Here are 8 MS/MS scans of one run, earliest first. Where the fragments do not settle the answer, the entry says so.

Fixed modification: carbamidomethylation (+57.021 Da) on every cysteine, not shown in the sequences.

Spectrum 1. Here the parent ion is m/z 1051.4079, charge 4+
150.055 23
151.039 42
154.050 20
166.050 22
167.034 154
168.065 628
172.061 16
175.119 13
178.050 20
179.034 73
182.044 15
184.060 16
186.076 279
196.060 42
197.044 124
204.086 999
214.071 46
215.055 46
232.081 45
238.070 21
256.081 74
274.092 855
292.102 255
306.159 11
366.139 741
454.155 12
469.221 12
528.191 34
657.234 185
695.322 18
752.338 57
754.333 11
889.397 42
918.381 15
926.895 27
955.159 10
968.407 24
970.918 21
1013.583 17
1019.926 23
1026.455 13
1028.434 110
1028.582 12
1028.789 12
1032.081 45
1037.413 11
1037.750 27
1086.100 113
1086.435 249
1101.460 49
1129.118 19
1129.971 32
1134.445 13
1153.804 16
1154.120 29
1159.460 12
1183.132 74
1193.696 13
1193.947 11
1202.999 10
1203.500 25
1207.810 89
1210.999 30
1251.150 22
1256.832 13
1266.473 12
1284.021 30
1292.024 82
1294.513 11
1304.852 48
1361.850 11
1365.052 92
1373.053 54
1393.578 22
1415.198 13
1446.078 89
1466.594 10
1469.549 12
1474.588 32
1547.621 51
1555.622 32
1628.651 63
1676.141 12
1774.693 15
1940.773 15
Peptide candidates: no reliable match

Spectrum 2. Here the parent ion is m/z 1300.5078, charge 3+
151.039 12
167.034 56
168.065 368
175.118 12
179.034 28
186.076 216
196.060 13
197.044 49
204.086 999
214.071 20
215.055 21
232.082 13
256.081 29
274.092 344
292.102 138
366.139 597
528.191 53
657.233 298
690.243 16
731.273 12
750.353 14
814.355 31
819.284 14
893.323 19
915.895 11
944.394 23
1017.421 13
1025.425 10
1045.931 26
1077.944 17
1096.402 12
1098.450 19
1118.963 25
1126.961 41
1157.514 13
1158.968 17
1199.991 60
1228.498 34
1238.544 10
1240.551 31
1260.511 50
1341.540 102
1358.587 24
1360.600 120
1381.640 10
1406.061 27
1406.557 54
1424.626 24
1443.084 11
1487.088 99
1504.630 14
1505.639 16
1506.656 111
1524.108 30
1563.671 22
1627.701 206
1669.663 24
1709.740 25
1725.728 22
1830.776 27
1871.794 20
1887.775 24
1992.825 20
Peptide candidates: unassigned

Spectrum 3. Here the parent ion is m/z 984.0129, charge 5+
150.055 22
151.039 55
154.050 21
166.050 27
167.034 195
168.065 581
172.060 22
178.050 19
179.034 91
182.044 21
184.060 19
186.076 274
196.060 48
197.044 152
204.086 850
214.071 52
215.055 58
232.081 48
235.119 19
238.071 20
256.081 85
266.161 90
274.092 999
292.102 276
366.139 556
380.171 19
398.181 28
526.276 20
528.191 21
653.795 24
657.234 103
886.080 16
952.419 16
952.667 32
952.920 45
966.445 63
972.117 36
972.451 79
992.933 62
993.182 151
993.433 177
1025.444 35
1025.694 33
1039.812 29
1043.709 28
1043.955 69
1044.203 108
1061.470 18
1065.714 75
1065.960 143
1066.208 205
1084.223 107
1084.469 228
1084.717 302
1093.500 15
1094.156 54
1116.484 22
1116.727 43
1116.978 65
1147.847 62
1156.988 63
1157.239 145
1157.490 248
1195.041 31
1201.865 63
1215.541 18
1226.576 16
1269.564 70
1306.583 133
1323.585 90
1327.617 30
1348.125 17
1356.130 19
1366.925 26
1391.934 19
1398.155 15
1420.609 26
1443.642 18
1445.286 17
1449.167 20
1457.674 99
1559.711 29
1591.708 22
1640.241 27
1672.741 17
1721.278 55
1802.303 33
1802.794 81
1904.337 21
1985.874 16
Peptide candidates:
#1 YPHKPEINSTTHPGADLQENFCR with an N-glycan of composition HexNAc4Hex5NeuAc2 (+2204.772 Da); the site is not settled: highly likely
Fragment matches: {"HexNAc-2H2O": 168.07, "HexNAc-H2O": 186.08, "HexNAc": 204.09, "int. PH": 235.12, "int. HK": 266.16, "NeuAc-H2O": 274.09, "NeuAc": 292.10, "HexHexNAc": 366.14, "b3-18": 380.17, "b3": 398.18, "b4": 526.28, "Hex2HexNAc": 528.19, "y11^2+": 653.80, "HexHexNAcNeuAc": 657.23, "y7": 966.45, "Y1^3+": 972.12, "Y1^3+ isotope": 972.45, "Y2^3+": 1039.81, "y19^2+": 1093.50, "Y4^3+": 1147.85, "Y5^3+": 1201.87, "y11": 1306.58, "Y0^2+": 1356.13, "y12": 1443.64, "Y1^2+": 1457.67, "Y3^2+": 1640.24, "Y4^2+": 1721.28, "Y5^2+": 1802.30, "Y5^2+ isotope": 1802.79}

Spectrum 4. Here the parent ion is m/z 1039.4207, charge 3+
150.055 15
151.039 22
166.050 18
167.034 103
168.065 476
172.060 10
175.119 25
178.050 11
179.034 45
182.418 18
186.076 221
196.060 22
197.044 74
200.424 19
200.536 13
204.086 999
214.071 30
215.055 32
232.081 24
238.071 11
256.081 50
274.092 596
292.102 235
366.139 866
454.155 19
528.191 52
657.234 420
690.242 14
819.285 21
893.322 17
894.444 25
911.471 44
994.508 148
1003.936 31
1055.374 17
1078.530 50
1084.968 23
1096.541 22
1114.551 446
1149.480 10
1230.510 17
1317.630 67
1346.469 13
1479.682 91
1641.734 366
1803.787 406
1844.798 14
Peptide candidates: unknown

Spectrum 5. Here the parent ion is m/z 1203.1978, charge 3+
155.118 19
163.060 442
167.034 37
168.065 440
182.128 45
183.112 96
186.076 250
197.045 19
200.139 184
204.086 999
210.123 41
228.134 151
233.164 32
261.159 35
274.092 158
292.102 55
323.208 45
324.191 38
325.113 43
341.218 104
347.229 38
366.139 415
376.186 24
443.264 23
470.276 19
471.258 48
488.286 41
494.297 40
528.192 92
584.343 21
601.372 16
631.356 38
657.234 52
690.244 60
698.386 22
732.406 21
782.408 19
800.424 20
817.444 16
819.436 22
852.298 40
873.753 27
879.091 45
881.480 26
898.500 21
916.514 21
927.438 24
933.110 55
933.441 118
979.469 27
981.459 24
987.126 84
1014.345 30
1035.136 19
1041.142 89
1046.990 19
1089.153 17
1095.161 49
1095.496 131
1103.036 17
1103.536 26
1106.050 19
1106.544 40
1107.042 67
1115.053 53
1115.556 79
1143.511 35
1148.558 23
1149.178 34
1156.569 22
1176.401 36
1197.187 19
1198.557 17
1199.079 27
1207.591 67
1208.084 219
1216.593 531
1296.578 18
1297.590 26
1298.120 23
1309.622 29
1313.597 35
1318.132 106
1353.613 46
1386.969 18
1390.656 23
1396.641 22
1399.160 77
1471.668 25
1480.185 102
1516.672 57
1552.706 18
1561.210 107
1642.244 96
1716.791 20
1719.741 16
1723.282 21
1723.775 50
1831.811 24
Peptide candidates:
#1 QVLFLDTVYGNCSTHFTVK plus an N-glycan near 1378 Da; its composition is open: highly likely
Fragment matches: {"HexNAc-2H2O": 168.07, "HexNAc-H2O": 186.08, "a2": 200.14, "HexNAc": 204.09, "b2-18": 210.12, "b2": 228.13, "int. LF-28": 233.16, "int. LF": 261.16, "b3-18": 323.21, "b3-17": 324.19, "b3": 341.22, "y3": 347.23, "HexHexNAc": 366.14, "int. FLD": 376.19, "b4-18": 470.28, "b4-17": 471.26, "b4": 488.29, "y4": 494.30, "Hex2HexNAc": 528.19, "b5-17": 584.34, "b5": 601.37, "y5": 631.36, "b6-18": 698.39, "y6": 732.41, "b7-17": 800.42, "b7": 817.44, "y7": 819.44, "Y2^3+": 879.09, "b8-18": 898.50, "b8": 916.51, "Y3^3+": 933.11, "Y3^3+ isotope": 933.44, "y8": 979.47, "Y4^3+": 987.13, "Y5^3+": 1041.14, "Y0^2+": 1115.05, "Y0^2+ isotope": 1115.56, "Y1^2+": 1216.59, "y11-17": 1296.58, "y11-17 isotope": 1297.59, "y11": 1313.60, "Y2^2+": 1318.13, "Y3^2+": 1399.16, "Y4^2+": 1480.19, "Y5^2+": 1561.21}

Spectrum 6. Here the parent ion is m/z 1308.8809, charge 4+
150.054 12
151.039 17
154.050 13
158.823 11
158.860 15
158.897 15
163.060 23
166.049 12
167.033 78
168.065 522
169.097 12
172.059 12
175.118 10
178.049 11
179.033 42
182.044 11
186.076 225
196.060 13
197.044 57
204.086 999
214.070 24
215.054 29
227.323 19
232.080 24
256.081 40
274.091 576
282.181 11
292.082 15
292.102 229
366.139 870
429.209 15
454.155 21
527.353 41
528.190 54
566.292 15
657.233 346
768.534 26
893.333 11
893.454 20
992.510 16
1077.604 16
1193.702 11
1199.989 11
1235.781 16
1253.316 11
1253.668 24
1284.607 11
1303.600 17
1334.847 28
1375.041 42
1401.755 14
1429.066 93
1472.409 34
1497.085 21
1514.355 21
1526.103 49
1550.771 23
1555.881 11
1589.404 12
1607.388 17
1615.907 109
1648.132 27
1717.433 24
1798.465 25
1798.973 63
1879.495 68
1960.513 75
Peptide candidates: no confident match

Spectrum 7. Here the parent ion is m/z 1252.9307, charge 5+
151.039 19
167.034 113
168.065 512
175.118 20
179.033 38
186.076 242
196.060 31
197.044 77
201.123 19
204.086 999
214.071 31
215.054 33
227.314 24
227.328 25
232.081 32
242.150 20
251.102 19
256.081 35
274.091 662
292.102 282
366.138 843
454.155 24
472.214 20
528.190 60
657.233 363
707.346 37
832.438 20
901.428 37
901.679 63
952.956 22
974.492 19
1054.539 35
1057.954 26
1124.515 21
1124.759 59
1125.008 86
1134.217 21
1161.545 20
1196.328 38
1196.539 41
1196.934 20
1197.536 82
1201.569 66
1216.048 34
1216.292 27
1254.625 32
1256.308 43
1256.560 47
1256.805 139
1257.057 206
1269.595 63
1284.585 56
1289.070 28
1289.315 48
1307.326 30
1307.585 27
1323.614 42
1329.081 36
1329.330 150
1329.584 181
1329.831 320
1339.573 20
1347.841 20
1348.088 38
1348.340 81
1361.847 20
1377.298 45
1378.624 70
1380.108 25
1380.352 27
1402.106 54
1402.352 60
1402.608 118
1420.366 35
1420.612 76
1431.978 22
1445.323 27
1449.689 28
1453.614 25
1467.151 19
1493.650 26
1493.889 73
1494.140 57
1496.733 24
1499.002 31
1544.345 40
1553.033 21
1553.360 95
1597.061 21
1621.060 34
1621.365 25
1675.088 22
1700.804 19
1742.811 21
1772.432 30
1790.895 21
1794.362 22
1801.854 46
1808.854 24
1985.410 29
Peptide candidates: unknown

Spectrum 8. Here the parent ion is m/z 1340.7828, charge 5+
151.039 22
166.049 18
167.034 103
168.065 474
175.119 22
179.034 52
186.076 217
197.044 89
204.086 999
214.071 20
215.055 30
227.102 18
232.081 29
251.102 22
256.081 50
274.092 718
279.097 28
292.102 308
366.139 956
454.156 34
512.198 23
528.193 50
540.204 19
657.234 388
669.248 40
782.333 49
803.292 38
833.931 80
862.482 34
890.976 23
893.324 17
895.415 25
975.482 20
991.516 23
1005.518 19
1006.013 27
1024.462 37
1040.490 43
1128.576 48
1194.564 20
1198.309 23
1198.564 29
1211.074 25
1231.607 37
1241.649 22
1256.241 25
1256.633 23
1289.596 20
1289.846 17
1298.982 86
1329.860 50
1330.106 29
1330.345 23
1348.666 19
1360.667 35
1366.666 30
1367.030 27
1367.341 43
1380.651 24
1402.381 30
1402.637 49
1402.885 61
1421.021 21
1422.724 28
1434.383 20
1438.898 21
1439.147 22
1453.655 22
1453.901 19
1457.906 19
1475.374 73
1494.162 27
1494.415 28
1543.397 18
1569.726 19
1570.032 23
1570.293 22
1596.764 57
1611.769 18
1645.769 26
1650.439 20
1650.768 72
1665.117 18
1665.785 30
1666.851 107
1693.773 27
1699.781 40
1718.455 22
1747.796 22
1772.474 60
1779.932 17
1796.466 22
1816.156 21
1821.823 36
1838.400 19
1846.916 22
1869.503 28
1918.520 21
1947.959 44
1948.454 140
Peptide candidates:
#1 ADTHDEILEGLNFN[Glycan:HexNAc5Hex6Fuc1NeuAc3]LTEIPEAQIHEGFQELLR with an M+1 precursor: highly likely
Fragment matches: {"HexNAc-2H2O": 168.07, "y1": 175.12, "HexNAc-H2O": 186.08, "HexNAc": 204.09, "int. PE": 227.10, "NeuAc-H2O": 274.09, "NeuAc": 292.10, "HexHexNAc": 366.14, "HexHexNAcFuc": 512.20, "Hex2HexNAc": 528.19, "b5": 540.20, "HexHexNAcNeuAc": 657.23, "b6": 669.25, "b7": 782.33, "y14^2+": 833.93, "y7": 862.48, "b8": 895.42, "y8": 991.52, "y17^2+": 1005.52, "y17^2+ isotope": 1006.01, "b9": 1024.46, "y9": 1128.58, "b11": 1194.56, "y10": 1241.65, "Y1^3+": 1298.98, "Y2^3+": 1366.67, "b14": 1569.73, "b15-17": 1665.79, "y14": 1666.85, "y15": 1779.93, "Y1^2+": 1947.96, "Y1^2+ isotope": 1948.45}

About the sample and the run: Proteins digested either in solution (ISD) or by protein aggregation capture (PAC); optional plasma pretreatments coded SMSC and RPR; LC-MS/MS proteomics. Sample conditions: material: plasma. Enzyme: trypsin. Precursors were fragmented using HCD.